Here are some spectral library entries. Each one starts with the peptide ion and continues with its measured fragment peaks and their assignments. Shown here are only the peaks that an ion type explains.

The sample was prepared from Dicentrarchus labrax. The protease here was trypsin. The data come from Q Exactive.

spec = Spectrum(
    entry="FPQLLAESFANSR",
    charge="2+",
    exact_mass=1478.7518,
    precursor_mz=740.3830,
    mz=[120.081, 158.092, 175.119, 198.124, 201.086, 214.155, 217.134, 226.118, 242.150, 245.128, 262.151, 339.202, 355.176, 355.234, 359.168, 373.187, 376.193, 447.231, 452.286, 458.276, 486.271, 523.323, 571.360, 594.299, 599.354, 609.317, 642.397, 658.337, 666.848, 670.391, 681.331, 792.360, 810.373, 863.398, 864.391, 881.410, 976.487, 977.470, 994.494, 1107.579, 1217.629, 1218.614, 1235.638, 1332.695],
    rel_int=[20, 2, 7, 7, 2, 7, 21, 53, 6, 13, 4, 43, 8, 3, 3, 22, 5, 9, 12, 15, 22, 4, 11, 12, 6, 6, 2, 5, 11, 3, 41, 4, 44, 3, 3, 100, 2, 2, 74, 45, 3, 9, 24, 2],
    ann=["F immonium", "y1-NH3", "y1", "internal-PQ-CO", "internal-AE", "internal-QL-CO", "a2", "internal-PQ", "internal-QL", "b2", "y2", "internal-PQL", "b3-H2O", "internal-QLL", "y3-NH3", "b3", "y3", "y4", "internal-PQLL", "a4", "b4", "internal-PQLLA", "a5", "y5", "b5", "y11-H2O++", "a6", "y12-NH3++", "y12++", "b6", "y6", "y7-H2O", "y7", "y8-H2O", "y8-NH3", "y8", "y9-H2O", "y9-NH3", "y9", "y10", "y11-H2O", "b11", "y11", "y12"]
)
How sure: firm

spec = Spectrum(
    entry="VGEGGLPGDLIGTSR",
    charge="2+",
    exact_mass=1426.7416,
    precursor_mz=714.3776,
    mz=[102.055, 129.102, 155.081, 157.097, 171.113, 175.119, 187.071, 228.134, 244.093, 262.151, 270.108, 301.114, 372.188, 382.173, 383.193, 400.182, 420.219, 458.248, 485.271, 495.255, 513.267, 533.303, 646.388, 761.412, 818.437, 897.479, 898.456, 915.489, 1028.573, 1085.595, 1142.617],
    rel_int=[4, 6, 2, 6, 2, 5, 5, 5, 6, 2, 3, 4, 3, 2, 4, 2, 9, 4, 15, 6, 3, 5, 17, 2, 6, 2, 2, 100, 3, 4, 6],
    ann=["E immonium", "a2", "internal-PG", "b2", "internal-GL", "y1", "internal-GE", "internal-GGL", "internal-GEG", "y2", "internal-PGD", "internal-GEGG", "a5", "b5-H2O", "internal-LPGD", "b5", "y4", "y9++", "a6", "b6-H2O", "b6", "y5", "y6", "y7", "y8", "y9-H2O", "y9-NH3", "y9", "y10", "y11", "y12"]
)
How sure: firm

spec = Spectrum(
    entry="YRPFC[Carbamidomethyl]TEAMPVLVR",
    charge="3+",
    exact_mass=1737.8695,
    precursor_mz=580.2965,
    mz=[120.081, 133.043, 136.076, 158.092, 169.134, 175.119, 185.165, 197.128, 213.160, 217.133, 231.098, 245.129, 257.161, 292.200, 303.145, 310.212, 320.172, 370.245, 387.271, 486.340, 513.229, 564.293, 566.365, 583.392, 714.432, 724.324, 785.469, 807.359, 825.371, 914.509, 926.415, 954.414, 997.455, 1015.560, 1025.450, 1128.494, 1156.487],
    rel_int=[10, 4, 11, 3, 11, 18, 4, 10, 3, 9, 5, 4, 4, 12, 11, 9, 8, 4, 14, 13, 3, 8, 5, 100, 12, 4, 18, 3, 4, 4, 5, 18, 8, 4, 20, 6, 4],
    ann=["F immonium", "C(cam) immonium", "Y immonium", "y1-NH3", "internal-PV-CO", "y1", "internal-VL-CO", "internal-PV", "internal-VL", "internal-PF-CO", "internal-TE", "internal-PF", "y2-NH3", "y5++", "b2-NH3", "internal-PVL", "b2", "y3-NH3", "y3", "y4", "b8++", "b4", "y5-NH3", "y5", "y6", "b5", "y7", "b6-H2O", "b6", "y8", "a7", "b7", "a8", "y9", "b8", "a9", "b9"]
)
How sure: firm

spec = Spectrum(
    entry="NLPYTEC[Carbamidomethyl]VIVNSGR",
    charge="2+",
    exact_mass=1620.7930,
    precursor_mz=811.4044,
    mz=[133.043, 136.076, 175.119, 200.139, 228.134, 232.140, 233.128, 261.123, 265.118, 319.172, 325.187, 327.201, 362.170, 391.128, 433.215, 491.213, 532.283, 645.367, 651.244, 688.834, 697.840, 744.436, 750.312, 904.466, 1015.497, 1033.510, 1134.554, 1297.618, 1394.673],
    rel_int=[5, 20, 17, 100, 15, 6, 86, 48, 5, 14, 19, 7, 27, 7, 23, 15, 51, 55, 8, 21, 34, 43, 7, 71, 7, 39, 83, 18, 73],
    ann=["C(cam) immonium", "Y immonium", "y1", "a2", "b2", "y2", "internal-PY-CO", "internal-PY", "internal-YT", "y3", "b3", "internal-IVN", "internal-PYT", "internal-TEC[Carbamidomethyl]", "y4", "internal-PYTE", "y5", "y6", "internal-PYTEC[Carbamidomethyl]", "y12-H2O++", "y12++", "y7", "internal-PYTEC[Carbamidomethyl]V", "y8", "y9-H2O", "y9", "y10", "y11", "y12"]
)
How sure: firm

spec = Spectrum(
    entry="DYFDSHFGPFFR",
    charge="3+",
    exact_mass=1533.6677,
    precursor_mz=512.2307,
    mz=[110.072, 112.087, 120.081, 136.076, 175.119, 197.104, 225.098, 235.108, 251.103, 257.139, 263.102, 279.098, 285.134, 305.161, 322.114, 322.188, 340.125, 372.167, 454.232, 487.193, 555.262, 566.309, 606.303, 623.330, 628.796, 753.369, 770.398, 907.459, 994.482],
    rel_int=[36, 2, 29, 35, 10, 6, 15, 4, 100, 5, 4, 8, 5, 5, 4, 3, 8, 4, 5, 7, 3, 13, 3, 55, 7, 3, 52, 2, 3],
    ann=["H immonium", "R-NH3 immonium", "F immonium", "Y immonium", "y1", "internal-SH-CO", "internal-SH", "internal-FD-CO", "a2", "internal-HF-CO", "internal-FD", "b2", "internal-HF", "y2-NH3", "internal-DSH-H2O", "y2", "internal-DSH", "internal-SHF", "y7++", "internal-FDSH", "y9++", "y4", "y5-NH3", "y5", "y10++", "y6-NH3", "y6", "y7", "y8"]
)
How sure: firm

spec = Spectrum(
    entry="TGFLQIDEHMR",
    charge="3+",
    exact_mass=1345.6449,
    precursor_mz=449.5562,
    mz=[101.071, 102.055, 110.072, 120.081, 131.082, 141.066, 158.093, 159.077, 175.119, 177.102, 205.097, 214.155, 222.113, 233.165, 242.150, 261.158, 288.133, 306.144, 306.160, 318.181, 344.148, 389.218, 443.218, 455.714, 456.208, 554.250, 572.261, 687.288, 800.372, 911.407, 928.429],
    rel_int=[10, 10, 14, 100, 15, 3, 4, 15, 17, 13, 8, 5, 3, 13, 15, 5, 3, 6, 10, 3, 3, 3, 12, 9, 15, 4, 20, 34, 33, 7, 12],
    ann=["Q immonium", "E immonium", "H immonium", "F immonium", "a2", "b2-H2O", "y1-NH3", "b2", "y1", "internal-GF-CO", "internal-GF", "internal-LQ-CO", "y3++", "internal-FL-CO", "internal-LQ", "internal-FL", "b3-H2O", "b3", "y2", "internal-GFL", "y5++", "internal-FLQ", "y3", "y7-H2O++", "y7-NH3++", "y4-H2O", "y4", "y5", "y6", "y7-NH3", "y7"]
)
How sure: firm